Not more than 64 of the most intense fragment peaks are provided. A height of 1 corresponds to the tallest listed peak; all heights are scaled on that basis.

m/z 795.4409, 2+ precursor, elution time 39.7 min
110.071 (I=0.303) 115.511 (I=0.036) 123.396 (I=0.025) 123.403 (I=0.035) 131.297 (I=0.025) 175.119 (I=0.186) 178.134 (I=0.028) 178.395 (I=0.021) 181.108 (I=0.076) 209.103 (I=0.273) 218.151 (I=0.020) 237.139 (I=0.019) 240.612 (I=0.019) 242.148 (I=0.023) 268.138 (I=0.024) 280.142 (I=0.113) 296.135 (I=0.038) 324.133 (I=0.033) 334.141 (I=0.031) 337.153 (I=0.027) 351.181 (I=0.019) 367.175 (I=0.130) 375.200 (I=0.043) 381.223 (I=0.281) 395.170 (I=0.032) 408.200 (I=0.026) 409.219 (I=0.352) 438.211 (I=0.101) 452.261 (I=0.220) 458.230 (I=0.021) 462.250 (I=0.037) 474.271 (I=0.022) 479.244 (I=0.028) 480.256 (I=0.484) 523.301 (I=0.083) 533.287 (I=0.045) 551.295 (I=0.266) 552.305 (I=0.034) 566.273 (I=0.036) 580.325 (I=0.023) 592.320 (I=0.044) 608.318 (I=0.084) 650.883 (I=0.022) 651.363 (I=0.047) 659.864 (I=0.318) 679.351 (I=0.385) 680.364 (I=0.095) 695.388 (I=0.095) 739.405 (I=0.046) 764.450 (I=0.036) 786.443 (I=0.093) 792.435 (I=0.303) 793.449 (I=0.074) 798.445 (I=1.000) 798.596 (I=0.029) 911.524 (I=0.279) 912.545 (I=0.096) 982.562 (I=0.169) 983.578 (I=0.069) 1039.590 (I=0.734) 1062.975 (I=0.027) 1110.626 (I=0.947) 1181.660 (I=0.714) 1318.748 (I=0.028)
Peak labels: 175.119 y1 +R, 375.200 y3 +AE, 474.271 y4 +V, 798.445 y7 +PVQ, 911.524 y8 +I, 982.562 y9 +A, 1039.590 y10 +G, 1110.626 y11 +A, 1181.660 y12 +A, 659.864 y13++ +H, 695.388 y14++ +A, 409.219 b4, 480.256 b5 +A, 551.295 b6 +A, 608.318 b7 +G, 679.351 b8 +A, 792.435 b9 +I, 462.250 b5-H2O, 533.287 b6-H2O, 381.223 a4, 452.261 a5, 523.301 a6, 786.443 parent-H2O++, 181.108 int. AH-CO, 209.103 int. AH, 242.148 int. GAI, 280.142 int. AHA, 296.135 int. SAH, 367.175 int. SAHA, 110.071 H immonium
Putative IDs:
* ISAHAAGAIPVQVAER	99%
PTMs: none | Molecular formula: C69H116N22O21 | Monoisotopic mass: 1588.8685 Da | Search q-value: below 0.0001 | From protein: Histidinol-phosphate aminotransferase (hisC, Q51687) | Location: 122-137 | Protein's organism: Paracoccus denitrificans | Neutral mass: 1588.867 Da

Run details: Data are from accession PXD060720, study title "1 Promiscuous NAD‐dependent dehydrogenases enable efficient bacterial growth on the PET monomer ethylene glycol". Derived from Paracoccus denitrificans SD1. Sample details: material: cells. The sample was digested using trypsin. For these measurements the instrument was Orbitrap Exploris 480 and fragmentation was done by HCD.